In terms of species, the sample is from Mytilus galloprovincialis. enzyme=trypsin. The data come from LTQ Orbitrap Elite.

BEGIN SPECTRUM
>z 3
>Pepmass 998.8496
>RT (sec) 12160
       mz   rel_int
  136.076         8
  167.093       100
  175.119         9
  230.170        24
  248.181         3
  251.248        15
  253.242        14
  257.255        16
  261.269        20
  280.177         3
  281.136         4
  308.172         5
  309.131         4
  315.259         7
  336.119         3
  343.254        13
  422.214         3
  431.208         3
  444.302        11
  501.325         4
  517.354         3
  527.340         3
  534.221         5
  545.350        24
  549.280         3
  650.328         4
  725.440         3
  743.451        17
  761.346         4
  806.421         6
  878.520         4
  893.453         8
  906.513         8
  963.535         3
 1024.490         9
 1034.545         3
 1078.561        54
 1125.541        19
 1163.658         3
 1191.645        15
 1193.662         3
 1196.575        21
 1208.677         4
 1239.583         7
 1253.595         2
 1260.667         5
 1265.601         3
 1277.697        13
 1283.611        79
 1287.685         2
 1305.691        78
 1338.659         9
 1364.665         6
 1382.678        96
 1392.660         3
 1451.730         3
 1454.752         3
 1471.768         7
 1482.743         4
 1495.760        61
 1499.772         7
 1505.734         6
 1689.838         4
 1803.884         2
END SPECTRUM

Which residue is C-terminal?
Arginine, R.

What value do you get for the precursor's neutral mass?
Using (m/z − 1.00728) × 3, the mass is 2993.527 Da.

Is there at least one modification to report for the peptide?
Yes, namely a TMT 6/10/11-plex tag on the N-terminus, carbamidomethylation on H11 and carbamidomethylation on C23.

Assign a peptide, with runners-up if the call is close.
- (tmt)-LTTPTYGDLNH(cam)LVSATMSGVTTC(cam)LR, highly likely

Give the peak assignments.
immonium Y 136.08; y1 175.12; intact tag 230.17; internal-H(cam)L-CO 280.18; internal-NH(cam)-CO 281.14; internal-H(cam)L 308.17; internal-NH(cam) 309.13; a1 315.26; internal-YGD 336.12; b1 343.25; internal-LNH(cam) 422.21; y3-NH3 431.21; b2 444.30; a3 517.35; b3-H2O 527.34; internal-PTYGD 534.22; b3 545.35; y4 549.28; y5 650.33; b5-H2O 725.44; b5 743.45; y7 806.42; a6 878.52; y8 893.45; b6 906.51; b7 963.54; y9 1024.49; b8 1078.56; y10 1125.54; a9 1163.66; b9 1191.65; y11 1196.58; y12-H2O 1265.60; a10 1277.70; y12 1283.61; b10-H2O 1287.69; b10 1305.69; y13-H2O 1364.67; y13 1382.68; a11 1471.77; b11-NH3 1482.74; y14 1495.76; b11 1499.77; y15 1689.84; y16 1803.88

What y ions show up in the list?
y1, y4, y5, y7, y8, y9, y10, y11, y12, y13, y14, y15 and y16.

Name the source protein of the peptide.
Tubulin beta chain (MGAL_10B036649, A0A8B6EGF3), residues 236 to 260; it is shared, with other genes numbering 7.

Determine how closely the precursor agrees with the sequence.
theoretical_mz=998.8457; error=+3.9 ppm.

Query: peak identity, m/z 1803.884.
m/z 1803.884: y16, the last 16 residues (NHLVSATMSGVTTCLR), charge 1+.